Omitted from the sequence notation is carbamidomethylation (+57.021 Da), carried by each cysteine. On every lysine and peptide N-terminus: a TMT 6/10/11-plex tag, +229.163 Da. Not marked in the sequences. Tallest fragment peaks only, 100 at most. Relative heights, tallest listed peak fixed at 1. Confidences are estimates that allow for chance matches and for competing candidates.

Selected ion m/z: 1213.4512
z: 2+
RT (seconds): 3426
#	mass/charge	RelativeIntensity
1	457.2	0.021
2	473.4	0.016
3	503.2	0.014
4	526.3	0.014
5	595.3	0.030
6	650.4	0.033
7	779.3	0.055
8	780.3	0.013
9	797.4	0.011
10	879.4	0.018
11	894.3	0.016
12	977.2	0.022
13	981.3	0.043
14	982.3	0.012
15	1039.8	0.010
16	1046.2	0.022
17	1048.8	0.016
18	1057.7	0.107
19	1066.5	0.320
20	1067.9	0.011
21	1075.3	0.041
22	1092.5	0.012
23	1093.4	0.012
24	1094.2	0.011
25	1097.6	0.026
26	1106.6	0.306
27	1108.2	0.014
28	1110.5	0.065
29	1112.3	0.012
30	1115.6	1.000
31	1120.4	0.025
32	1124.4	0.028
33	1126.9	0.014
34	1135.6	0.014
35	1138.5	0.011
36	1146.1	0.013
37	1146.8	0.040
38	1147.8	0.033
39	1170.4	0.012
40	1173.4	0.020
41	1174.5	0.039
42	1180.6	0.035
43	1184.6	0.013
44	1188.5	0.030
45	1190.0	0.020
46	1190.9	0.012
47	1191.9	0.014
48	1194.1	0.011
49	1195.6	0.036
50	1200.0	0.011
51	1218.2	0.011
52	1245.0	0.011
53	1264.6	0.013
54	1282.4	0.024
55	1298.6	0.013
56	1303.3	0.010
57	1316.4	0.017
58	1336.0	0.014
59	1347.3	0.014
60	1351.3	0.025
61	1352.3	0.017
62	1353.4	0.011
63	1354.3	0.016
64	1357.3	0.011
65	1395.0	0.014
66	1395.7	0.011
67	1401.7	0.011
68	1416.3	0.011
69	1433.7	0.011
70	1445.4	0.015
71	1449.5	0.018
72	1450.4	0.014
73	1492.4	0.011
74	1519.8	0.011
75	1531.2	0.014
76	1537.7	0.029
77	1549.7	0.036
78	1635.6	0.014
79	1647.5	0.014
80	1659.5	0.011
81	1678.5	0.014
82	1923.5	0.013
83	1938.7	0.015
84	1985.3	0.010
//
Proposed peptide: INS(ph)S(ph)GES(ph)GDESDEFLQSR
Reliability: 98%
Elemental formula: C86[13C]4H144N24[15N]O47P3
Calculated mass: 2424.8964 Da
Backbone bonds with an ion: 7 of 17
From protein: Eukaryotic translation initiation factor 5B (EIF5B, O60841)
Observed mass: 2424.888 Da
Residues whose order the peaks leave open: I1-N2, S3-E6, G8-D9, S11-D12, F14-R18
Fragment assignments: 457.2 -> b2 | 526.3 -> b3-98 | 650.4 -> y5 | 779.3 -> y6 | 780.3 -> y6+i | 977.2 -> b6 | 981.3 -> y8 | 982.3 -> y8+i | 1046.2 -> b7-98 | 1110.5 -> y9 | 1282.4 -> y11 | 1537.7 -> y14-98 | 1678.5 -> b13-98

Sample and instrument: The sample material stems from Homo sapiens. Sample conditions: strain: HEK293T; material: cells; extract: phosphopeptide enrichment (Fe-NTA); fraction: 2. The proteins had been digested by trypsin. Recorded with CID fragmentation (instrument: Orbitrap Fusion Lumos). Low-resolution MS/MS; allow 0.5 m/z on fragment masses.